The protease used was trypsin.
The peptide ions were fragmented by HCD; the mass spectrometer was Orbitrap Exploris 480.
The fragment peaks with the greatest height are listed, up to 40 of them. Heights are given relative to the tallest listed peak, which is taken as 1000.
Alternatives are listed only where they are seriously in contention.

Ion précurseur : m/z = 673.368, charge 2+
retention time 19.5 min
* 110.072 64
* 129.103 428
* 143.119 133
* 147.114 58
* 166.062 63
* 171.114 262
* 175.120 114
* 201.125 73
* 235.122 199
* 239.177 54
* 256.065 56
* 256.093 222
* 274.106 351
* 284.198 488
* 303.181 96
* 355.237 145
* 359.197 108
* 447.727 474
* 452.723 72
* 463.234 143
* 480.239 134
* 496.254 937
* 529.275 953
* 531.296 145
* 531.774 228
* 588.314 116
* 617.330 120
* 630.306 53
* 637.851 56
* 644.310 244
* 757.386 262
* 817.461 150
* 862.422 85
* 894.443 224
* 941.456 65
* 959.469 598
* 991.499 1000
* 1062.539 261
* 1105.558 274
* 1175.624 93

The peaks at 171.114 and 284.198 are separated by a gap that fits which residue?
Delta = 113.084; match: leucine or isoleucine (L/I) (residue mass 113.084).

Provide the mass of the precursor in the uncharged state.
Using (m/z − 1.00728) × 2, the mass is 1344.721 Da.

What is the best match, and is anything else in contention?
{"AVIAPHIDPEAGR": "99%"}

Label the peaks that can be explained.
110.072 -> Imm-H | 143.119 -> a2 | 171.114 -> b2 | 175.120 -> y1 | 235.122 -> int PH | 284.198 -> b3 | 303.181 -> y3 | 355.237 -> b4 | 447.727 -> y8^2 | 463.234 -> int PHID | 496.254 -> y9^2 | 529.275 -> y5 | 531.774 -> y10^2 | 588.314 -> y11^2 | 637.851 -> y12^2 | 644.310 -> y6 | 757.386 -> y7 | 817.461 -> b8 | 894.443 -> y8 | 991.499 -> y9 | 1062.539 -> y10 | 1175.624 -> y11

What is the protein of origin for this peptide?
AmmeMemoRadiSam system protein B (amrB, A0A4P6HHY8, Solidesulfovibrio carbinolicus), residues 152 to 164.

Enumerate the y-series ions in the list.
y1, y3, y5, y6, y7, y8, y9, y10, y11 and y12.

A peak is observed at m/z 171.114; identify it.
At m/z 171.114: b2, corresponding to the first 2 residues (AV), charge 1+.